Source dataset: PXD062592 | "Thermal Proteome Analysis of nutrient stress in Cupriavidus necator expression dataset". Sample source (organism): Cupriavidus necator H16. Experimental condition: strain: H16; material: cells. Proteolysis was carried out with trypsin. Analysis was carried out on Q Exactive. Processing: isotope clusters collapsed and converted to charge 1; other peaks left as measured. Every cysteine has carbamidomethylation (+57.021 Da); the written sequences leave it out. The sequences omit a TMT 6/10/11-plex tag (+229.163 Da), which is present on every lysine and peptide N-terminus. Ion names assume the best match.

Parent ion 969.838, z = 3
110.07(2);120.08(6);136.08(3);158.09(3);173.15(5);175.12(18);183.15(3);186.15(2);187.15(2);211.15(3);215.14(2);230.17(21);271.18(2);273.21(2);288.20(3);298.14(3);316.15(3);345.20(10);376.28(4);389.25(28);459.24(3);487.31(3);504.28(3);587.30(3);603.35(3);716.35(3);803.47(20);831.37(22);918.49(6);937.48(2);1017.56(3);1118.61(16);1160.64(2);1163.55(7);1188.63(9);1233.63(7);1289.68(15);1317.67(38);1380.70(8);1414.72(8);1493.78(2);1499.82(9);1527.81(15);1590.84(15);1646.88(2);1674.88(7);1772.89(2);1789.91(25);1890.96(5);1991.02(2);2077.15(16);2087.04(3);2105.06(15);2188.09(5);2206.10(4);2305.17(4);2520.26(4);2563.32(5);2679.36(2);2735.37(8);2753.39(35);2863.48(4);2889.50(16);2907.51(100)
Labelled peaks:
  120.08 imm F
  158.09 y1-NH3
  175.12 y1
  183.15 int PL-CO
  187.15 int TL-CO
  211.15 int PL
  215.14 int TL
  230.17 cleaved tag
  271.18 y2-NH3
  288.20 y2
  298.14 int DTV-H2O
  316.15 int DTV
  345.20 b1
  389.25 y3
  459.24 b2
  487.31 int KE
  504.28 y4
  587.30 b3
  603.35 y5
  716.35 b4
  803.47 y7
  831.37 b5
  918.49 y8
  937.48 b12-NH3++
  1017.56 y9
  1118.61 y10
  1160.64 a6
  1188.63 b6
  1233.63 y11
  1289.68 a7
  1317.67 b7
  1380.70 y12
  1414.72 b8
  1493.78 y13
  1499.82 a9
  1527.81 b9
  1590.84 y14
  1646.88 a10
  1674.88 b10
  1772.89 b11-NH3
  1789.91 b11
  1890.96 b12
  2077.15 y16
  2087.04 b14-H2O
  2105.06 b14
  2188.09 b15-H2O
  2206.10 b15
  2305.17 b16
  2563.32 y20
  2907.51 precursor
Likeliest peptide: DNQEDKEPLFDTVDTVVDTLR (firm, 99%)
PTMs: only the fixed ones
Calculated monoisotopic mass: 2906.4915 Da
Share of listed intensity explained: 84%
Backbone bonds with an ion: 20 of 20
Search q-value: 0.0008
Protein: Argininosuccinate lyase (argH, Q0K7M0)
Protein positions: 328-348
Taxon: Cupriavidus necator
Stretches of unproven order: none